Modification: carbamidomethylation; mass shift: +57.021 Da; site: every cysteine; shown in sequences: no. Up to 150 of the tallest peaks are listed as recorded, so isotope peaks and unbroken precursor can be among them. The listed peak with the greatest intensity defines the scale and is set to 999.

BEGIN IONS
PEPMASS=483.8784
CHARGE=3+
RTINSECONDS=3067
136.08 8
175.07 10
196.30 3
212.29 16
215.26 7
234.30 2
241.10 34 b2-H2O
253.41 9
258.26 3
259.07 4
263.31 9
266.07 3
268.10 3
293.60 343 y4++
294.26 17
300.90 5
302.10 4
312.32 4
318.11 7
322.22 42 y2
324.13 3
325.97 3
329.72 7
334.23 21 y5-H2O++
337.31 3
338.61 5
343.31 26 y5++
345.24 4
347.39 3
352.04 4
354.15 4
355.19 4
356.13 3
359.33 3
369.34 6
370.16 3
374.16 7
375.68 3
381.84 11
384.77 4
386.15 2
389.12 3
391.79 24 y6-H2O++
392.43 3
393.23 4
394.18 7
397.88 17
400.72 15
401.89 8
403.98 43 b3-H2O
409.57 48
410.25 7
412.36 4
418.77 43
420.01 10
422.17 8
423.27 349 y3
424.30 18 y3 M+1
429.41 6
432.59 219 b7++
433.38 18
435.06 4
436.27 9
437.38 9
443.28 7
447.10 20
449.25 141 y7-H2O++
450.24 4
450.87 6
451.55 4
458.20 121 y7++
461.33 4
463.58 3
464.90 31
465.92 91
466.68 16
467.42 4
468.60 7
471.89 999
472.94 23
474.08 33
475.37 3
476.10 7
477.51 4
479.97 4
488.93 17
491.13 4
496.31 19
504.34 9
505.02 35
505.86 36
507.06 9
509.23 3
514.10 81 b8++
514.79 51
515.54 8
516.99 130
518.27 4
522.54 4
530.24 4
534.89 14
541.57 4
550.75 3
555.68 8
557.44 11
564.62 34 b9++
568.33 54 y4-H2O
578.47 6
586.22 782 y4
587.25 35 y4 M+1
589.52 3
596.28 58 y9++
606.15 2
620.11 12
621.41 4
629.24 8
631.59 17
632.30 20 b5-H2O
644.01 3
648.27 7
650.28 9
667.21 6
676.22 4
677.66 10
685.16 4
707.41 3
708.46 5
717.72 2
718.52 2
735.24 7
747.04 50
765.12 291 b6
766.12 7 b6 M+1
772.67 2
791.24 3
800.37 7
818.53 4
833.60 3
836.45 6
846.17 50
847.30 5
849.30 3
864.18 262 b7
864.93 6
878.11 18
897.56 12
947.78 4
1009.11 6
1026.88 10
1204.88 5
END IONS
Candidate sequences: {"EEYIDDVYTM[+15.9949]R": "99%"}
PTMs: oxidation on M10 | Formula: C62H92N14O24S | Calculated monoisotopic mass: 1448.6130 Da | Share of listed intensity explained: 56% | Bond coverage: 6 of 10 | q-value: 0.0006 | From protein: Major ampullate spidroin 3B variant 1 (MaSp3B1, A0A8X6QY90) | Protein's organism: Nephila pilipes | Neutral mass: 1448.613 Da | Order not fixed by the main ion series: Y3-I4, M10-R11

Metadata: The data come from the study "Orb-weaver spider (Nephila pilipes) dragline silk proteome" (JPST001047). The sample was obtained from Nephila pilipes. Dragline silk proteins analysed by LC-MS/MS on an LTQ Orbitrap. Recorded for this sample: material: dragline silk. Peptides were generated by digestion with trypsin. Note that the instrument was LTQ Orbitrap. Fragment tolerance: 0.5 m/z.